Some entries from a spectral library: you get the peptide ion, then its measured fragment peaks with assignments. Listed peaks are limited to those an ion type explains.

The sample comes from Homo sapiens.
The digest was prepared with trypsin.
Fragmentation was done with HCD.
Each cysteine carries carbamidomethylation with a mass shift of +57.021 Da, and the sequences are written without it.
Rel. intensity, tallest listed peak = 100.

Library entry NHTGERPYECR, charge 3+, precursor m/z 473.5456
110.072 ... 53 <immonium H>
175.119 ... 18 <y1>
235.082 ... 25 <b2-NH3>
239.113 ... 8 <int. HT>
252.109 ... 32 <b2>
335.151 ... 15 <y2>
435.532 ... 20 <y10^3+>
467.539 ... 14 <parent-H2O^3+>
467.871 ... 41 <parent-NH3^3+>
533.740 ... 33 <y8^2+>
575.260 ... 12 <y9-H2O^2+>
584.264 ... 100 <y9^2+>
724.309 ... 10 <y5>
Estimated probability: 99%